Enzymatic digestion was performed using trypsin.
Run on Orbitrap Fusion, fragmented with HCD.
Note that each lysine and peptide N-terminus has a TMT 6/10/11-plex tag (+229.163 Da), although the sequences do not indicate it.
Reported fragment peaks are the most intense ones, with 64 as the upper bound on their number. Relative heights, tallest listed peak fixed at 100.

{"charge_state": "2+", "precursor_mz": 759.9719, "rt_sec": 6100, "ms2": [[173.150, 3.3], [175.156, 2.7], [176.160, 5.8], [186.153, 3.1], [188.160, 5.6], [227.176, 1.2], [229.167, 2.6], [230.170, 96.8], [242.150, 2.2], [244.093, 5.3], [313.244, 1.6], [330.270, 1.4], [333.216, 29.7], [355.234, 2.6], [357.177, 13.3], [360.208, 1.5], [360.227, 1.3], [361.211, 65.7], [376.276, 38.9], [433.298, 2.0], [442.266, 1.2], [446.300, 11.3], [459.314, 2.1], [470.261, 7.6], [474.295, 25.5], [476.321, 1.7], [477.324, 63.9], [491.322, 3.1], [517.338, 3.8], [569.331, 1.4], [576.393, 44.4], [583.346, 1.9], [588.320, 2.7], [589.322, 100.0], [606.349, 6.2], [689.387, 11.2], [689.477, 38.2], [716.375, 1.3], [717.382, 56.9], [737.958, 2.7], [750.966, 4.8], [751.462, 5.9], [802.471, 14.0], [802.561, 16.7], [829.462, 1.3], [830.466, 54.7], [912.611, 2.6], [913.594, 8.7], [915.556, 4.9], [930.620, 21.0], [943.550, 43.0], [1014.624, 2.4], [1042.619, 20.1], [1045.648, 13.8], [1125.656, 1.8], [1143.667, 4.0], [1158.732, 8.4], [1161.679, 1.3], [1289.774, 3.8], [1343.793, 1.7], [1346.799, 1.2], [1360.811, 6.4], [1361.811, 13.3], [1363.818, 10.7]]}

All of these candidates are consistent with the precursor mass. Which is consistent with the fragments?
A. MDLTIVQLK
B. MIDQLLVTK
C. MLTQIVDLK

(B)
The counts of b and y ions that match are 6 for A, 16 for B and 7 for C.

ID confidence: 0.99
Assigned peaks: internal LL 227.176, whole tag 230.170, internal QL 242.150, internal DQ 244.093, a_1 333.216, internal QLL 355.234, internal IDQ 357.177, b_1 361.211, y_1 376.276, a_2 446.300, y_2-H2O 459.314, internal IDQL 470.261, b_2 474.295, y_2 477.324, y_3 576.393, b_3 589.322, a_4 689.387, y_4 689.477, b_4 717.382, precursor-H2O(2+) 750.966, precursor-NH3(2+) 751.462, a_5 802.471, y_5 802.561, b_5 830.466, y_6-H2O 912.611, y_6-NH3 913.594, a_6 915.556, y_6 930.620, b_6 943.550, a_7 1014.624, b_7 1042.619, y_7 1045.648, b_8-H2O 1125.656, b_8 1143.667, y_8 1158.732